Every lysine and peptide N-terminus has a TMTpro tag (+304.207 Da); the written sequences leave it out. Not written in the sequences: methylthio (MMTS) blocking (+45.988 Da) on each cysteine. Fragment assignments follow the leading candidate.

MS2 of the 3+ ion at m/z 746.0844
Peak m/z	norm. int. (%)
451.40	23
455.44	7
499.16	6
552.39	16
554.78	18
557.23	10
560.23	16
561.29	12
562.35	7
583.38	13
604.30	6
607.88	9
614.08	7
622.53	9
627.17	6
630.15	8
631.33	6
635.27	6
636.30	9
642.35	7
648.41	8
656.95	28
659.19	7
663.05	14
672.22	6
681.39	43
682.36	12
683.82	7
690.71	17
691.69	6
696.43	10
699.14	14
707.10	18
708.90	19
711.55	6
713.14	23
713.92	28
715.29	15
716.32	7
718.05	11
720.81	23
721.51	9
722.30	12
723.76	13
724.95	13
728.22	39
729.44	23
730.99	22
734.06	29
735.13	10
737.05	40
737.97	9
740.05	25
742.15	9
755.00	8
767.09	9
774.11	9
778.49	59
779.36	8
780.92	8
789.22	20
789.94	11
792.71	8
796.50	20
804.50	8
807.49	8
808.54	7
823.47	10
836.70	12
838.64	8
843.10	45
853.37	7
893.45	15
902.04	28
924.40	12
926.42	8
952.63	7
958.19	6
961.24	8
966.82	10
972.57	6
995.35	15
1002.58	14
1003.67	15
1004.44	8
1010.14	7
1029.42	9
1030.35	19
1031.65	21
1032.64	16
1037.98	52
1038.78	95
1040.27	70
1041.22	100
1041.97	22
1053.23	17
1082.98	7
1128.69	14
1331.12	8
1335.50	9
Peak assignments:
ion	m/z
y1 +K	451.40
y2 +T	552.39
y3 +E	681.39
y4 +D	796.50
y5 +Q	924.40
y7 +GF	1128.69
y10++ +KNQ	902.04
b5++	583.38
b6++ +F	656.95
b8++ +QD	778.49
b9++ +E	843.10
a2	838.64
a3	952.63
y3 M+1	682.36
Interpretation: EKNQGFQDETK 0.99
Modified residues: only the fixed ones; Calculated mass: 2235.2317 Da; Backbone bonds with an ion: 8 of 10; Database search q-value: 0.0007; Species: Homo sapiens

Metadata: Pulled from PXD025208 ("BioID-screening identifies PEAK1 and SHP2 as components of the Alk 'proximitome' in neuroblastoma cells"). The biological material was derived from Homo sapiens. The sample: strain: neuroblastoma cell line expressing inducible ALK-BirA*; material: cells; extract: streptavidin pull-down of biotinylated proteins. Digestion enzyme: trypsin. Instrument: Orbitrap Fusion Lumos (fragmentation by CID). Fragment m/z values are accurate only to about 0.5.